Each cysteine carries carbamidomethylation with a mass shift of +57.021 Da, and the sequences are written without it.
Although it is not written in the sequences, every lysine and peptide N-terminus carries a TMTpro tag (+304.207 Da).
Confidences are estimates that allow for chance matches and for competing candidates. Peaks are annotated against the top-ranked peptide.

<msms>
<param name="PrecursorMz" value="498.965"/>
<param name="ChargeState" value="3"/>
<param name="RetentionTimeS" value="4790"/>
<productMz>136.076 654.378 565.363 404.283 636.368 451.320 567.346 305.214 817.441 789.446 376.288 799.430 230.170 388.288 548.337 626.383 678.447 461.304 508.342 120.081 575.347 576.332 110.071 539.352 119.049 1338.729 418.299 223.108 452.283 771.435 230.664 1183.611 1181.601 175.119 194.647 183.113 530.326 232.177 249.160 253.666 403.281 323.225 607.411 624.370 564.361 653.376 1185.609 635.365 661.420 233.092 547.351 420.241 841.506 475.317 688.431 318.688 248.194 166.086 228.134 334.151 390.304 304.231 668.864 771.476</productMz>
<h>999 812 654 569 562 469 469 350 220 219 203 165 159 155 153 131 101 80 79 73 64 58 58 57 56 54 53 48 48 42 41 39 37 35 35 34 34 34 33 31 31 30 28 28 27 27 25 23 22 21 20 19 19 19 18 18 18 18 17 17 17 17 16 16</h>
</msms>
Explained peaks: y1 = 451.32; y2 = 565.36; y3 = 678.45; y4 = 841.51; b1 = 404.28; b2 = 567.35; b3 = 654.38; b4 = 817.44; y2-H2O = 547.35; y2-NH3 = 548.34; y3-NH3 = 661.42; b3-H2O = 636.37; b4-H2O = 799.43; a1 = 376.29; a2 = 539.35; a3 = 626.38; a4 = 789.45; LN internal = 228.13; Y immonium = 136.08; intact tag = 305.21
Ranked matches:
- VYSYLNK (confidence 99%)
Mods: only the fixed ones; Chemical formula: C58[13C]14H113N11[15N]4O18; Calculated monoisotopic mass: 1493.8739 Da; Explained intensity: 77%; Bond coverage: 6 of 6; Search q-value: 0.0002; Measured neutral mass: 1493.873 Da; Residues whose order the peaks leave open: none

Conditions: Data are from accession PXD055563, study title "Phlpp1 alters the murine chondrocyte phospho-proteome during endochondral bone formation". Sample source (organism): Mus musculus. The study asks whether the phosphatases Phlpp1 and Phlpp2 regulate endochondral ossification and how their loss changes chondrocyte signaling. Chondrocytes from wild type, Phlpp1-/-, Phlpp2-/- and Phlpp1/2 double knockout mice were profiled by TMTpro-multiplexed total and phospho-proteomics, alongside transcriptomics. The sample: material: chondrocytes; extract: total protein (unenriched); fraction: 07. The peptides come from proteins digested with trypsin. Note that the instrument was Orbitrap Fusion Lumos.